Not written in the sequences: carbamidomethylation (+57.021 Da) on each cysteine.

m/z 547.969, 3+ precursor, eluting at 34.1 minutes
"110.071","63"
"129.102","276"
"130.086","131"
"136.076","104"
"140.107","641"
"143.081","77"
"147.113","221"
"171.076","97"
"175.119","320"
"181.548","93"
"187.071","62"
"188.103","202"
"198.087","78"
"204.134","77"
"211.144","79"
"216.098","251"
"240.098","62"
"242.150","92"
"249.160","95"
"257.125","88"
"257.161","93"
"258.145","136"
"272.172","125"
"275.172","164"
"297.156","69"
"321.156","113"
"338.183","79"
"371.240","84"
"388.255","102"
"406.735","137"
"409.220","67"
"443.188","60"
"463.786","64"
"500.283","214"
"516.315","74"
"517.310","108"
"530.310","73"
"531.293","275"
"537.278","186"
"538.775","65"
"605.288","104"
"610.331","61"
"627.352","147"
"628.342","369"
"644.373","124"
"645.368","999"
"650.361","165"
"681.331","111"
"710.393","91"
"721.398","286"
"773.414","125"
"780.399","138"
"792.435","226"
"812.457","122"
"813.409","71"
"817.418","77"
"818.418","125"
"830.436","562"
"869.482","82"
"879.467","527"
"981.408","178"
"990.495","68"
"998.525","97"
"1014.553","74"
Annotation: y1-H2O at 129.102, y1-NH3 at 130.086, y1 at 147.113, y2-H2O at 257.161, y2-NH3 at 258.145, y2 at 275.172, b3 at 371.240, y3 at 388.255, b6 2+ at 406.735, internal GEQQ at 443.188, b4 at 500.283, y4 at 516.315, b5-H2O at 610.331, y5-NH3 at 627.352, b5 at 628.342, y5 at 644.373, y6 at 773.414, b6 at 812.457, y7-NH3 at 813.409, y7 at 830.436, b7 at 869.482, b8 at 998.525, y8 at 1014.553
Rank 1: RLTEQK(prop)GEQQIQK [0.90]
Modified residues: propionylation on K6
Monoisotopic mass: 1640.8846 Da
Matched intensity: 34%
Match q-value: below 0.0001
Protein's organism: Homo sapiens
Order taken from the database: R1-T3

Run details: Species listed for the study: Escherichia coli and Homo sapiens. Sample conditions: strain: A549; material: cells; treatment: 4% formaldehyde fixation; dose: 1 mM labeling reagent; time: 30 min labeling; medium: Ham's F-12K with 10% FBS. Digestion was done with trypsin. Instrument and fragmentation method: Orbitrap Eclipse, HCD.